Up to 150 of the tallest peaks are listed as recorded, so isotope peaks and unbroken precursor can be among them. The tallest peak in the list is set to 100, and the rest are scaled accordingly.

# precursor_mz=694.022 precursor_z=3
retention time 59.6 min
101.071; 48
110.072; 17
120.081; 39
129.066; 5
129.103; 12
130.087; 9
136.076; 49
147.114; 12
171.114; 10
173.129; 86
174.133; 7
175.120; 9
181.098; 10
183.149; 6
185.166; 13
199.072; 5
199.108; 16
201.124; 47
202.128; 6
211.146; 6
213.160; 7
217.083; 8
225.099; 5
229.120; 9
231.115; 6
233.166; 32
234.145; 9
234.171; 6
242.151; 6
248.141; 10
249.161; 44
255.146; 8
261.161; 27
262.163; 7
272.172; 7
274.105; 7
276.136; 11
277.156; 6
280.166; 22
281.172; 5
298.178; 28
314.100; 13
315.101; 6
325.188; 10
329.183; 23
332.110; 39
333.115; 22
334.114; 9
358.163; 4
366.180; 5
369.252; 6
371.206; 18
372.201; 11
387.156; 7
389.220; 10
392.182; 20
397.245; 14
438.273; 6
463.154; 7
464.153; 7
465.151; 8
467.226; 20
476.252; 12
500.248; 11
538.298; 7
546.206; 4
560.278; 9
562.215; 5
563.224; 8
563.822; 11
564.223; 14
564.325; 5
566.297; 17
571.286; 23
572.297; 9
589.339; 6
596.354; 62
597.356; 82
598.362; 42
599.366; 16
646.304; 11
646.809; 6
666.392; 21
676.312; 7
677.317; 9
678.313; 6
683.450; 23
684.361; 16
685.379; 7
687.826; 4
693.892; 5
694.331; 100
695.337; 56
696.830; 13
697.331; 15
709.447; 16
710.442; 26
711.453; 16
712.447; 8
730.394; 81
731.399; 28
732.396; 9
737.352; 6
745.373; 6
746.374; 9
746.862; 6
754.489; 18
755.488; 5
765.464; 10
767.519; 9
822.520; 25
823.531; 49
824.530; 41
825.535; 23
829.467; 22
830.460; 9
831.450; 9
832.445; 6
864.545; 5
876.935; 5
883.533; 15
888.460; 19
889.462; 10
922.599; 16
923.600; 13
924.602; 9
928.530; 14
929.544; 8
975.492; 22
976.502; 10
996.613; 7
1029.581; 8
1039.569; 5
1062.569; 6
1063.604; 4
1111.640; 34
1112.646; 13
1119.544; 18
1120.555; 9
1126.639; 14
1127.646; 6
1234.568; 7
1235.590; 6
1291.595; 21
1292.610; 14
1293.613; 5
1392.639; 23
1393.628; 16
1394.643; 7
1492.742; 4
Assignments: 101.071 imm. Q, 110.072 imm. H, 120.081 imm. F, 129.103 y1-H2O, 130.087 y1-NH3, 147.114 y1, 173.129 a2, 174.133 a2 M+1, 201.124 b2, 202.128 b2 M+1, 234.145 y2, 274.105 internal TGN[+0.9840], 329.183 b3, 371.206 y3, 389.220 internal LQF, 476.252 b4, 500.248 y4, 560.278 y11^2, 571.286 y5, 589.339 b5, 646.304 y13^2, 646.809 y13^2 M+1, 684.361 y6, 687.826 y14-H2O^2, 696.830 y14^2, 697.331 y14^2 M+1, 737.352 y15-H2O^2, 831.450 y7, 888.460 y8, 889.462 y8 M+1, 975.492 y9, 976.502 y9 M+1, 1119.544 y11, 1120.555 y11 M+1, 1234.568 y12, 1291.595 y13, 1392.639 y14, 1492.742 b15-NH3
Putative IDs: {"SLQFLVTGN[+0.9840]GSSGFLAEHSK": "99%"}
Modifications: deamidation on N9
Formula: C92H142N24O31
Calculated mass: 2079.0273 Da
Share of listed intensity explained: 27%
Bond coverage: 17 of 19
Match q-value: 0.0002
Protein: Carnitine O-acetyltransferase, mitochondrial (CAT2, P32796)
Protein positions: 361-380
Protein's organism: Saccharomyces cerevisiae
Precursor neutral mass: 2079.044 Da
Stretches of unproven order: S1-L2, G10-S11

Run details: The biological material was derived from Saccharomyces cerevisiae. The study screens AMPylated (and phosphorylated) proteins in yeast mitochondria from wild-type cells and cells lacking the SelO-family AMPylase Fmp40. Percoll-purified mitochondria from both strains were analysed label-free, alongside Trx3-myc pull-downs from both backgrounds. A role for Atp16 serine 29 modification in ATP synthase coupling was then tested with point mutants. Sample conditions: material: mitochondria; genotype: wild type; method: Orbitrap Exploris 480, DDA positive mode. Digestion was done with trypsin. Precursor fragmentation: HCD.